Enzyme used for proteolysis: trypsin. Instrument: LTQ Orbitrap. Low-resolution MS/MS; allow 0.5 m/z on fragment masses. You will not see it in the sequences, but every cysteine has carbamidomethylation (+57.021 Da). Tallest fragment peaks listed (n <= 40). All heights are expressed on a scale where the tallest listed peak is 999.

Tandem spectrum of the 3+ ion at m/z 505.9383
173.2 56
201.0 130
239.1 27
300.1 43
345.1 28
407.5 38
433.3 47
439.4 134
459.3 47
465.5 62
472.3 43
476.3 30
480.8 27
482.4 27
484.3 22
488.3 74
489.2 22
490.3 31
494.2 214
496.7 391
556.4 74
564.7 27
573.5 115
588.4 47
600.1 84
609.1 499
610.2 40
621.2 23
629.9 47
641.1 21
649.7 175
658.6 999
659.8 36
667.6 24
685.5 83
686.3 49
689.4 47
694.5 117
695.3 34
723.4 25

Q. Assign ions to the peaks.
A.
- b2, 201.0
- b3, 300.1
- y12^3+, 439.4
- y4, 459.3
- a5, 472.3
- y10^2+, 573.5
- y5, 588.4
- y11-H2O^2+, 600.1
- y11^2+, 609.1
- y12-H2O^2+ or y12-NH3^2+, 649.7
- y12^2+, 658.6
- b13^2+, 685.5
- y6, 689.4

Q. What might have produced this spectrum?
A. AEVAEKQATESKPK
Match confidence: 99%
Could also be: none in contention

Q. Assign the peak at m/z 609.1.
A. The ion y11^2+ accounts for m/z 609.1: the last 11 residues (AEKQATESKPK), charge 2+.